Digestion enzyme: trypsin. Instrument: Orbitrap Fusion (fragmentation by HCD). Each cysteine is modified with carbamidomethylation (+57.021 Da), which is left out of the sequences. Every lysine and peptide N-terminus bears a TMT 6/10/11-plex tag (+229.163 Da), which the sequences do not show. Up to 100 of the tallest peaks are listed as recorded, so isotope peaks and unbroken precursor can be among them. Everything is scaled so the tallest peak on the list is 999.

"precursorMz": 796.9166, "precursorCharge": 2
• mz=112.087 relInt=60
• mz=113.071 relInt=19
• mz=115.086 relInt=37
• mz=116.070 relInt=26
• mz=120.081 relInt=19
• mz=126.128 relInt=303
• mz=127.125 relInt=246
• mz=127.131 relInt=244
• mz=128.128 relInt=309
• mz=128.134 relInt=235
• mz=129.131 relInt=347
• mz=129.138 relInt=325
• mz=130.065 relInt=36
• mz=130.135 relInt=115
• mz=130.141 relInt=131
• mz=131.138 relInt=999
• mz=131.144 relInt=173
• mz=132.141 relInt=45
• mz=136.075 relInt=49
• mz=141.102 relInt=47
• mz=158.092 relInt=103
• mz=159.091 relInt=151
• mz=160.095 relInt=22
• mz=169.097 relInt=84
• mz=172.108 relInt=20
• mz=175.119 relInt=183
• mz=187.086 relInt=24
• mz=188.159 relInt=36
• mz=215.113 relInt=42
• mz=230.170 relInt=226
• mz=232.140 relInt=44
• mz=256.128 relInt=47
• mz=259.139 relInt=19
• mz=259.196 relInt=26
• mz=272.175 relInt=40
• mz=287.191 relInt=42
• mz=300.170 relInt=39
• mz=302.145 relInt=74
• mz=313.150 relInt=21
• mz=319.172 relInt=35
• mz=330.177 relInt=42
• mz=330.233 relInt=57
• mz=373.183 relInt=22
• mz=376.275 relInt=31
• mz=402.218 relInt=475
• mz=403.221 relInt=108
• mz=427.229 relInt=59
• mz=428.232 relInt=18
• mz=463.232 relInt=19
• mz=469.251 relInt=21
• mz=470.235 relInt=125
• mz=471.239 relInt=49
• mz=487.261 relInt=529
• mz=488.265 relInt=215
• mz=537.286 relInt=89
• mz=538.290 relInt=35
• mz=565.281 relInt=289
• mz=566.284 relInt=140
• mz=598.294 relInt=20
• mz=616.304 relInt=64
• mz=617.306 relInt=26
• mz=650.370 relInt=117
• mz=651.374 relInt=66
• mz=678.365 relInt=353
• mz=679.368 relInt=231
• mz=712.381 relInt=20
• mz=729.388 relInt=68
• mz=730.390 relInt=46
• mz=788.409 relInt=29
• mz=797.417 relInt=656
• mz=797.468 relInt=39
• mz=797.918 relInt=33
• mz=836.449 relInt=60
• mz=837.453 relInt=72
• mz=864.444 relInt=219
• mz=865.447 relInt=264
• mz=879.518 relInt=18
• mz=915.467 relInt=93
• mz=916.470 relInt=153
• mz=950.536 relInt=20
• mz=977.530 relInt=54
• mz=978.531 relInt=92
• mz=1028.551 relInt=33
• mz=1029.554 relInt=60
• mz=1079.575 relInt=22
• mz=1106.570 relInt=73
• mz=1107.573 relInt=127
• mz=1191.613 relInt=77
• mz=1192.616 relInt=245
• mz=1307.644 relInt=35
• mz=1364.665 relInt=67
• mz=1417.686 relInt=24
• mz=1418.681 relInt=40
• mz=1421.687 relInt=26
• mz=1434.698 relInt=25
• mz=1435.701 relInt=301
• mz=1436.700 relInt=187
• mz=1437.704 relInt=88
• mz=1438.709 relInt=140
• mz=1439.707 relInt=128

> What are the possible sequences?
{"GDYIWIEPASGR": "99%"}

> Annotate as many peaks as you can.
112.09,R-NH3 immonium
126.13,reporter
127.13,reporter
127.13,reporter
128.13,reporter
128.13,reporter
129.13,reporter
129.14,reporter
130.14,reporter
130.14,reporter
131.14,reporter
131.14,reporter
132.14,reporter isotope
136.08,Y immonium
141.10,int(PA-CO)
158.09,y1-NH3
159.09,W immonium
160.10,W immonium isotope
169.10,int(PA)
175.12,y1
215.11,y2-NH3
230.17,cleaved tag
232.14,y2
256.13,int(PAS)
259.20,a1
272.18,int(IW-CO)
287.19,b1
300.17,int(IW)
302.15,y3-NH3
313.15,int(PASG)
319.17,y3
373.18,y4-NH3
402.22,b2
403.22,b2 isotope
463.23,int(YIW)
469.25,y5-H2O
470.24,y5-NH3
471.24,y5-NH3 isotope
487.26,y5
488.27,y5 isotope
537.29,a3
538.29,a3 isotope
565.28,b3
566.28,b3 isotope
598.29,y6-H2O
616.30,y6
617.31,y6 isotope
650.37,a4
651.37,a4 isotope
678.37,b4
679.37,b4 isotope
729.39,y7
730.39,y7 isotope
788.41,p-NH3 2+
836.45,a5
864.44,b5
915.47,y8
977.53,b6
1028.55,y9
1106.57,b7
1191.61,y10

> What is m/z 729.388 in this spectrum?
Ion y7 is the peak at m/z 729.388: the last 7 residues (IEPASGR), charge 1+.

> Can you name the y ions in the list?
y1, y2, y3, y5, y6, y7, y8, y9 and y10.

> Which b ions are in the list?
b1, b2, b3, b4, b5, b6 and b7.